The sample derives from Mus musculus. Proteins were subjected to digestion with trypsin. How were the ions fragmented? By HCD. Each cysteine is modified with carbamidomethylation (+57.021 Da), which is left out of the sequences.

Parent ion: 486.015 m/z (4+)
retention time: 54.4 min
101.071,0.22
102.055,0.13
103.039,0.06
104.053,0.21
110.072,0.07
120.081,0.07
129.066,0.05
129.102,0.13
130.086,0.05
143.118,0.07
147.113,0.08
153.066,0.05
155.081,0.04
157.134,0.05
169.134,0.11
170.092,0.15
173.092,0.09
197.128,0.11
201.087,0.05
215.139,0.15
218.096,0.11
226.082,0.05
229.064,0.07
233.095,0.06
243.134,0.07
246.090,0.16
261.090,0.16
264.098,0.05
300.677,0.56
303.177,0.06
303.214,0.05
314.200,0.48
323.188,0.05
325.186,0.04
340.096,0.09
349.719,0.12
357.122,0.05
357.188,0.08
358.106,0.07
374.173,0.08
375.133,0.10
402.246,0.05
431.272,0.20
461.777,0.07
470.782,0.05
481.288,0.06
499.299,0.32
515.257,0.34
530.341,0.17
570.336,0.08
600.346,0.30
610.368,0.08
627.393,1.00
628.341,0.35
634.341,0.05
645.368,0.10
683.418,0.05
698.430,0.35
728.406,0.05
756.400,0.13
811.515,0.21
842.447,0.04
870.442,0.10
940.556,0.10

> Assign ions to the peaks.
y1+ = 147.113 | y2+ = 303.214 | y3+ = 431.272 | y4+ = 530.341 | y5+ = 627.393 | y5++ = 314.200 | y6+ = 698.430 | y6++ = 349.719 | y7+ = 811.515 | y8+ = 940.556 | y8++ = 470.782 | b2+ = 201.087 | b3+ = 357.188 | b5+ = 515.257 | b6+ = 628.341 | b7+ = 756.400 | b8+ = 870.442 | y1-H2O+ = 129.102 | y1-NH3+ = 130.086 | y5-NH3+ = 610.368 | y8-H2O++ = 461.777 | b3-H2O++ = 170.092 | a2+ = 173.092 | a6+ = 600.346 | a7+ = 728.406 | a8+ = 842.447 | int. PV-CO = 169.134 | int. PV = 197.128 | int. EL-CO = 215.139 | int. NM-CO = 218.096 | int. ME-CO = 233.095 | int. EL = 243.134 | int. NM = 246.090 | int. ME = 261.090 | int. PVQ = 325.186 | int. NME-H2O = 357.122 | int. MEL = 374.173 | int. NME = 375.133 | int. PVQR = 481.288 | imm. Q = 101.071 | imm. E = 102.055 | imm. M = 104.053

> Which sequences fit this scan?
1. AERTGLQNMELAPVQRK	firm, 99%

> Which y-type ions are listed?
y1, y2, y3, y4, y5, y6, y7 and y8.

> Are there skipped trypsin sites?
2 altogether: after R3 and R16.

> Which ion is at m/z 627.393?
m/z 627.393 is labelled y5+, which refers to the last 5 residues (PVQRK), charge 1+.